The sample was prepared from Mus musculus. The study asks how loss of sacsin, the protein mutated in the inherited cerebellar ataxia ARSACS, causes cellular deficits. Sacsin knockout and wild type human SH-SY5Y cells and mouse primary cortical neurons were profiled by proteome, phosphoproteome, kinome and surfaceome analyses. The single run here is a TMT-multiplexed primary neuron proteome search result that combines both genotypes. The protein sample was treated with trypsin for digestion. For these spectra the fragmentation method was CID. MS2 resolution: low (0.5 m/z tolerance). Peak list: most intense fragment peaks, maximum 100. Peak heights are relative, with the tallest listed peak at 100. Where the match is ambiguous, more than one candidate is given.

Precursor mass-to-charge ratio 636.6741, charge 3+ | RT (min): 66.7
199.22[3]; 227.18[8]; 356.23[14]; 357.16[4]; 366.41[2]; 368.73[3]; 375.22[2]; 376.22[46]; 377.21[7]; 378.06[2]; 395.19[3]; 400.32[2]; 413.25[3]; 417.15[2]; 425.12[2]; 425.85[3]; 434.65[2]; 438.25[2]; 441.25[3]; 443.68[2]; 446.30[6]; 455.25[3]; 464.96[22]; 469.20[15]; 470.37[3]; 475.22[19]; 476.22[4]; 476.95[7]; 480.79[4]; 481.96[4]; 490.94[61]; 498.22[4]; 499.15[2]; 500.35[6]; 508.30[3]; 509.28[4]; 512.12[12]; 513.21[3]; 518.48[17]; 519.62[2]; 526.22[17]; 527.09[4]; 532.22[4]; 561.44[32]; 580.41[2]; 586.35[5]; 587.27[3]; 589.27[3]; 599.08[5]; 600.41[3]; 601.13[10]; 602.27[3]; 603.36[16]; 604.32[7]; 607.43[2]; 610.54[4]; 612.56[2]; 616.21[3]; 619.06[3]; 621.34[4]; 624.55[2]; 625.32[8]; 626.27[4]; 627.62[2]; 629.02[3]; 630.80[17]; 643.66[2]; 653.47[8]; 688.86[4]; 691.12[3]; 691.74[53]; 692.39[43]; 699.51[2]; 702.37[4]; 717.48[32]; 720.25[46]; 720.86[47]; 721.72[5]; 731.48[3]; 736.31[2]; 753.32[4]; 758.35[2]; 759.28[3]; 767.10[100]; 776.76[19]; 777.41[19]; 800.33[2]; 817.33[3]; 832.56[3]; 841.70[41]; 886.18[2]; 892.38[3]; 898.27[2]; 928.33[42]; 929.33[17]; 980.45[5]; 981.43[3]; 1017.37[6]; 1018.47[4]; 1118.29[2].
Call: (tmt)-LAGAQESMC(cam)QQVK(tmt) (fairly confident, 90%)
PTMs: a TMT 6/10/11-plex tag on the N-terminus, carbamidomethylation on C9 and a TMT 6/10/11-plex tag on K13; Error: -0.3 ppm; Intensity explained: 28%; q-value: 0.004; Precursor neutral mass: 1907.000 Da
Peak labels: y1 (376.22); y1 13C (377.21); y2 (475.22); y2 13C (476.22); y6²⁺ (512.12); y3 (603.36); y3 13C (604.32); p-H2O³⁺ (630.80); b10²⁺ (653.47); b11²⁺ (717.48); y4 (731.48); b12²⁺ (767.10); b8 (1017.37); b8 13C (1018.47)